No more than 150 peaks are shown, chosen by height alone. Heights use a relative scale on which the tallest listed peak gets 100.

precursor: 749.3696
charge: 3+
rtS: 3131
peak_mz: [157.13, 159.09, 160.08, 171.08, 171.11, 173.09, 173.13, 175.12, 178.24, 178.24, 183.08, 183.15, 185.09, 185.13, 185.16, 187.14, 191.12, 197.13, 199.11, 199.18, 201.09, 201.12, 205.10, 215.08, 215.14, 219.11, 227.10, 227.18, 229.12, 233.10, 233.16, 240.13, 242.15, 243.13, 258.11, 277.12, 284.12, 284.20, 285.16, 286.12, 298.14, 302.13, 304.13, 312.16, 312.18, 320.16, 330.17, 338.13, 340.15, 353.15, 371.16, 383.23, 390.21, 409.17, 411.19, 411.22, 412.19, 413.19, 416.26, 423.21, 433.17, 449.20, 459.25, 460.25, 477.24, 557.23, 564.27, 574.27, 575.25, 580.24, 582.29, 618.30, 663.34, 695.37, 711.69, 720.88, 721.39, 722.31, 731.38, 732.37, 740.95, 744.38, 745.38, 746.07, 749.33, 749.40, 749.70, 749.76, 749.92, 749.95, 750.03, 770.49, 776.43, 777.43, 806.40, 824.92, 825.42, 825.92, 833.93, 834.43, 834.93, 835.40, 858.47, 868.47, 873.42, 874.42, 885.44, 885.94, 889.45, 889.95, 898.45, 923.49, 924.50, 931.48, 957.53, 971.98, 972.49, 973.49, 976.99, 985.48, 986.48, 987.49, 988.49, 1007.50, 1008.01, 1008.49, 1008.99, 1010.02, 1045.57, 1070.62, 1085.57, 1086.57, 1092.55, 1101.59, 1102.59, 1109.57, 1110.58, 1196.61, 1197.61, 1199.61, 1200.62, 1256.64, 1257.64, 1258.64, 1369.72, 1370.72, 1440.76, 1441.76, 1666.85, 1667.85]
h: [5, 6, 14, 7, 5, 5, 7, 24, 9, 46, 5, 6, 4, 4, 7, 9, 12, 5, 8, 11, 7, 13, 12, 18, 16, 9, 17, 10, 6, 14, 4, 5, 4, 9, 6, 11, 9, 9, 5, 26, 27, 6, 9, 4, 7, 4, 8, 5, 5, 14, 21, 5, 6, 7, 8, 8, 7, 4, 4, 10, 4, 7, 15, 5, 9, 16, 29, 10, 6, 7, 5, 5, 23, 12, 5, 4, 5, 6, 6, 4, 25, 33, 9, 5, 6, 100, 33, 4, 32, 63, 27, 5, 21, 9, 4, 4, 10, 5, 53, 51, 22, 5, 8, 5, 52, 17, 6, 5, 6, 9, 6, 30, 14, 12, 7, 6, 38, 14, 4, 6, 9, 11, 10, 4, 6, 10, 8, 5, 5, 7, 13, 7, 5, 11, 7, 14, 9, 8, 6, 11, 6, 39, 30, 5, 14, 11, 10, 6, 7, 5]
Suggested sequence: MTAFEPEALGNLVEGLDFHR, 0.99
PTMs: none; Chemical formula: C100H152N26O31S; Intensity explained: 40%; Cleavages seen: 16 of 19; Residues whose order the peaks leave open: M1-T2, P6-E7, G15-L16
Peak labels:
833.93  y15^2
873.42  y7
834.43  y15^2 13C
1256.64  y11
972.49  y8
744.38  y6
1257.64  y11 13C
298.14  internal-PEA
286.12  b3-H2O
175.12  y1
834.93  y15^2 13C2
215.08  b2-H2O
874.42  y7 13C
459.25  y3
973.49  y8 13C
233.10  b2
1369.72  y12
1085.57  y9
205.10  a2
1199.61  y10
1370.72  y12 13C
574.27  y4
1440.76  y13
825.42  y15-NH3^2
745.38  y6 13C
304.13  b3
889.95  y16-H2O^2 13C
411.22  internal-PEAL
312.18  y2
1666.85  y15
449.20  internal-TAFE
580.24  b5
1086.57  y9 13C
889.45  y16-H2O^2
1441.76  y13 13C
1200.62  y10 13C
1008.01  y18^2 13C
971.98  y17^2
898.45  y16^2
1667.85  y15 13C
1258.64  y11 13C2
721.39  y13^2 13C
285.16  internal-LGN
825.92  y15-NH3^2 13C
582.29  internal-PEALGN
460.25  y3 13C
242.15  internal-ALG
1007.50  y18^2
320.16  internal-TAF
824.92  y15-H2O^2
720.88  y13^2

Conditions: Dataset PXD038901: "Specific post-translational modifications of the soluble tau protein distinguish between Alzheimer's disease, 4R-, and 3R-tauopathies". Source organism: Homo sapiens. Recorded for this sample: material: post mortem brain cortex. The protease used was trypsin. The measurements used Orbitrap Fusion Lumos as the mass spectrometer and HCD for fragmentation.